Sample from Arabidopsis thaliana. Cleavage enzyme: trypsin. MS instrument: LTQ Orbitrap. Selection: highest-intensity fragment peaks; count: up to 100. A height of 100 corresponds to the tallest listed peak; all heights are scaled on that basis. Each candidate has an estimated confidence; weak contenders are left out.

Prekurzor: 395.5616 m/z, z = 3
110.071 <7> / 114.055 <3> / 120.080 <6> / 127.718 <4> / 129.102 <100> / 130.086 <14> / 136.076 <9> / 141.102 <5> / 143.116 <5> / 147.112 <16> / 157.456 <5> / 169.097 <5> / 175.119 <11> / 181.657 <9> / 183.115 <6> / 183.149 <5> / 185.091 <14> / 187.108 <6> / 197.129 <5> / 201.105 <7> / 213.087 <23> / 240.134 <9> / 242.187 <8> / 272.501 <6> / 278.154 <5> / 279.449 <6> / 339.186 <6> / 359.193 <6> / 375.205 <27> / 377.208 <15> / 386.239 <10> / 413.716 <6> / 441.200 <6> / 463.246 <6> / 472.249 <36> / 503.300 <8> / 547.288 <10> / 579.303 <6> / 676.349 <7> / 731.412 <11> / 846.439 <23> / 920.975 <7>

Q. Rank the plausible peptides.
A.
- LKPDVEKPMK, 0.99

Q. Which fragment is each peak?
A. 147.112 -> y1 | 278.154 -> y2 | 375.205 -> y3 | 503.300 -> y4 | 731.412 -> y6 | 846.439 -> y7 | 472.249 -> y8++ | 242.187 -> b2 | 129.102 -> y1-H2O | 130.086 -> y1-NH3 | 463.246 -> y8-H2O++ | 441.200 -> int(PDVE)

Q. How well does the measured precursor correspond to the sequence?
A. The error is -0.4 ppm, given a calculated m/z of 395.5618.